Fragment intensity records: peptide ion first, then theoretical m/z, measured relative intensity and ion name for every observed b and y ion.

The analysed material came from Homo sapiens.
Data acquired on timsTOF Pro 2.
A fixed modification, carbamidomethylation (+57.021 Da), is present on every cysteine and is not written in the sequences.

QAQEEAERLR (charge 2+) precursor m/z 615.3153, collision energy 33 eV
[
288.203 (43) y2
328.162 (100) b3
444.304 (74) y3
573.347 (8) y4
586.247 (48) b5
644.384 (28) y5
773.426 (24) y6
902.469 (20) y7
942.428 (42) b8
1030.528 (41) y8
1101.565 (18) y9
]

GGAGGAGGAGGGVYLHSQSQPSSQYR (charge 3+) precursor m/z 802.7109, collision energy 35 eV
[
338.182 (88) y2
652.803 (23) y11(2+)
737.358 (84) y6
925.943 (39) y17(2+)
927.430 (21) b22(2+)
961.461 (50) y18(2+)
989.972 (98) y19(2+)
1018.483 (89) y20(2+)
1054.001 (50) y21(2+)
1080.507 (61) y9
1111.023 (100) y23(2+)
1167.539 (86) y10
1304.598 (89) y11
]

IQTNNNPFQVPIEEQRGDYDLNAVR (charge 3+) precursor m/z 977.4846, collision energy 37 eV
[
242.150 (61) b2
343.198 (25) b3
345.224 (53) y3
457.241 (57) b4
572.352 (29) y5
589.799 (12) y10(2+)
653.829 (53) y11(2+)
685.326 (30) b6
718.350 (31) y12(2+)
782.379 (53) b7
850.442 (49) y7
887.940 (77) y15(2+)
929.448 (25) b8
937.474 (89) y16(2+)
1001.503 (100) y17(2+)
1057.506 (54) b9
1075.037 (43) y18(2+)
1123.564 (25) y19(2+)
1156.575 (52) b10
1180.585 (16) y20(2+)
1306.650 (36) y11
1345.152 (30) y23(2+)
]

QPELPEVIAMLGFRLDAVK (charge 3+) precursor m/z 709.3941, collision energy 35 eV
[
432.245 (47) y4
667.387 (64) y12(2+)
716.921 (82) y13(2+)
781.442 (100) y14(2+)
829.969 (23) y15(2+)
905.520 (59) y8
951.032 (24) y17(2+)
1149.645 (12) y10
1220.682 (33) y11
1333.766 (13) y12
]

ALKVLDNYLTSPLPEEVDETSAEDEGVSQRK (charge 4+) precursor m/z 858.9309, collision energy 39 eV
[
309.190 (77) y5(2+)
377.727 (53) b7(2+)
402.222 (69) y7(2+)
412.292 (37) b4
459.258 (14) b8(2+)
566.324 (74) b10(2+)
603.291 (71) y11(2+)
640.403 (71) b6
674.394 (89) y6
775.850 (79) y14(2+)
889.906 (84) y16(2+)
917.509 (59) b8
918.464 (61) y8
999.525 (100) b18(2+)
1002.953 (14) y18(2+)
1030.593 (50) b9
1047.506 (30) y9
1059.495 (33) y19(2+)
1108.022 (16) y20(2+)
1151.538 (33) y21(2+)
1202.062 (76) y22(2+)
1205.576 (23) y11
1218.673 (14) b11
1258.604 (34) y23(2+)
1428.810 (30) b13
1435.666 (40) y13
]

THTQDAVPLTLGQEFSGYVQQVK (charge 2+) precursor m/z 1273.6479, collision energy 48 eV
[
468.220 (43) b4
583.247 (100) b5
601.367 (16) y5
654.284 (71) b6
753.353 (70) b7
1177.621 (21) b11
1362.701 (17) b13
1369.675 (48) y12
1583.806 (84) y14
]

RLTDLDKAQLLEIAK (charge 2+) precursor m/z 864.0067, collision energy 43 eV
[
460.277 (15) y4
486.267 (100) b4
599.351 (48) b5
686.445 (16) y6
714.378 (40) b6
814.503 (30) y7
842.473 (30) b7
885.540 (14) y8
913.510 (64) b8
1013.635 (58) y9
1041.569 (51) b9
1241.746 (22) y11
1267.737 (41) b11
1396.779 (14) b12
1509.864 (84) b13
]

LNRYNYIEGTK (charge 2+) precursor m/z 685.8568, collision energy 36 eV
[
305.182 (100) y3
384.235 (68) b3
434.225 (78) y4
547.309 (19) y5
661.342 (17) b5
824.415 (22) y7
937.489 (33) b7
1066.532 (41) b8
1123.553 (33) b9
]